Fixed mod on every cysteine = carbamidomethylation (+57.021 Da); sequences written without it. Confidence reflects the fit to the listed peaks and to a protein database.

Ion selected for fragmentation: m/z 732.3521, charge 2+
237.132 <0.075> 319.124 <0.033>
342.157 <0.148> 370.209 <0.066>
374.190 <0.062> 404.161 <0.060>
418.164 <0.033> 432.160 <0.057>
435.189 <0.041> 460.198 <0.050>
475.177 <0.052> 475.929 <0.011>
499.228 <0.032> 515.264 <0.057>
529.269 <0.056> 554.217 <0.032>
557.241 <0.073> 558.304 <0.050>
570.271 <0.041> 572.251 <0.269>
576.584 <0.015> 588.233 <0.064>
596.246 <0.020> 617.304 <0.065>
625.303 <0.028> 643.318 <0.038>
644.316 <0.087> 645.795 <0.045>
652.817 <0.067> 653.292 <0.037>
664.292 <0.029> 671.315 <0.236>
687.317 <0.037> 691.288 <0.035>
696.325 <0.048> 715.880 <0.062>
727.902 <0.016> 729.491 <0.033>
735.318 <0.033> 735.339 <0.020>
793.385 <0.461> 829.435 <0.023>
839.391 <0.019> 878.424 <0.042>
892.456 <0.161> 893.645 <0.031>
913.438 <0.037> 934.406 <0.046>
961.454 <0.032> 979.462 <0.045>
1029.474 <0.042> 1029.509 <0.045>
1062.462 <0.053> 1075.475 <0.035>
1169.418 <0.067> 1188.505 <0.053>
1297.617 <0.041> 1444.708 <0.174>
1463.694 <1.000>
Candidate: TEGFHVPAGETYR (very high)
Intensity explained: 57%; Bonds covered: 6 of 12; Protein: NADH dehydrogenase subunit 7 (CHLRE_09g405850v5, Q6V9A8); Position in protein: 390-402; Taxon: Chlamydomonas reinhardtii; Neutral mass: 1462.690 Da
Explained peaks:
* 1463.694 = precursor
* 793.385 = y7
* 572.251 = b5
* 671.315 = b6
* 892.456 = y8
* 342.157 = internal GFH
* 617.304 = y11++
* 515.264 = y9++
* 696.325 = y6
* 1029.509 = y9
* 878.424 = b9-H2O
* 435.189 = b4
* 643.318 = a6
* 653.292 = b6-H2O
* 625.303 = y5
* 839.391 = b8

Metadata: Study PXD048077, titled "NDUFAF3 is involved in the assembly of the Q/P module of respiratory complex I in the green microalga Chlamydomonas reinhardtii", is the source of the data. The sample comes from Chlamydomonas reinhardtii. Experimental condition: material: purified mitochondria; extract: immunoprecipitation eluate. Protease for the digest: trypsin. Spectra from Q Exactive.